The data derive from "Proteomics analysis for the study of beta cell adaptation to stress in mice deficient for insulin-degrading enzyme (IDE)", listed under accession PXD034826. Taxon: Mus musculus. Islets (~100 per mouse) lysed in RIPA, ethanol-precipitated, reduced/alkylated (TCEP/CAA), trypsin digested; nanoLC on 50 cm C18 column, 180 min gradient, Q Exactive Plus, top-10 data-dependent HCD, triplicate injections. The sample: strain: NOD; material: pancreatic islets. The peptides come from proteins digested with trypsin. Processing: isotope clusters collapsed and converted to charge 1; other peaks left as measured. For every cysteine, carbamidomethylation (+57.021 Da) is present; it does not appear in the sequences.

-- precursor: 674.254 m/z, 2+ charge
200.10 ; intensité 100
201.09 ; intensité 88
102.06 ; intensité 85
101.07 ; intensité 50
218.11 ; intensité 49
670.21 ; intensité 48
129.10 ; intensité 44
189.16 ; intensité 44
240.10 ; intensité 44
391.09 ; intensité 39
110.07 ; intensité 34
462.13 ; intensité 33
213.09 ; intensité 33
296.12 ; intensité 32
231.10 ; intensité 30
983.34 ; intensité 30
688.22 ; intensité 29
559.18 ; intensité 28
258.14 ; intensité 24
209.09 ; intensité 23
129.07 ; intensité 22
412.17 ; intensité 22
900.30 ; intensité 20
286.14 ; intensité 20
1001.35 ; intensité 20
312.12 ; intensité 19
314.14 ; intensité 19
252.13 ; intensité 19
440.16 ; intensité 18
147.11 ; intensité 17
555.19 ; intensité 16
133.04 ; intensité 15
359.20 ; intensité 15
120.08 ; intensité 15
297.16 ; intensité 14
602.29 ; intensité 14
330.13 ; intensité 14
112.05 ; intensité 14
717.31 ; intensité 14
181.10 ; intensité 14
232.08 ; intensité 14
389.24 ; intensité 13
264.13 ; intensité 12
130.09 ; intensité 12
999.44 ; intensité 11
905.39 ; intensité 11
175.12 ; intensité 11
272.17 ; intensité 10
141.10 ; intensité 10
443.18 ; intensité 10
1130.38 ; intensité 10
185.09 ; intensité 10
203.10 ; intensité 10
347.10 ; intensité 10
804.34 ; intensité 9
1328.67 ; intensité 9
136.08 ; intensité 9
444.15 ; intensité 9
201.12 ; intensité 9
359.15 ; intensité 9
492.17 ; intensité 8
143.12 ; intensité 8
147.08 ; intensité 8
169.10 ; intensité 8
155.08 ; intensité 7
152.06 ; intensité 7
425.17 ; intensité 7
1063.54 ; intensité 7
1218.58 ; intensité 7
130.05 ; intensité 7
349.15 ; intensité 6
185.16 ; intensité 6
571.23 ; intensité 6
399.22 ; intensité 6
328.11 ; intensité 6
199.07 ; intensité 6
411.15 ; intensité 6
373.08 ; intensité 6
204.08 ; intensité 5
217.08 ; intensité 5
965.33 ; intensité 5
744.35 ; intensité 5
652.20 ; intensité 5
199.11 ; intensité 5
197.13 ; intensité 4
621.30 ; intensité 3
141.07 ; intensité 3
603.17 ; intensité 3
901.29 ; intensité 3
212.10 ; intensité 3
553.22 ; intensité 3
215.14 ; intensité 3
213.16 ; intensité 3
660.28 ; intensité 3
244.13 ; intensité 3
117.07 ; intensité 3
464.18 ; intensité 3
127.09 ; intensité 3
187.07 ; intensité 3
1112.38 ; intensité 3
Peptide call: EPACDDPDTEQA
Probability: 0.75
Competing matches: n/a
Annotation: 101.07: immonium Q | 102.06: a1 | 133.04: immonium C(cam) | 199.11: a2 | 200.10: y2-H2O | 201.09: y2-NH3 | 209.09: b2-H2O | 218.11: y2 | 296.12: internal-PDT-H2O | 314.14: internal-PDT | 328.11: internal-DDP | 330.13: y3-NH3 | 347.10: internal-ACD | 359.15: internal-TEQ | 391.09: internal-CDD | 440.16: b4-H2O | 443.18: internal-PDTE | 462.13: internal-ACDD | 555.19: b5-H2O | 559.18: internal-PACDD | 571.23: internal-PDTEQ | 660.28: y6 | 670.21: b6-H2O | 688.22: b6 | 900.30: b8 | 983.34: b9-H2O | 1001.35: b9 | 1112.38: b10-H2O | 1130.38: b10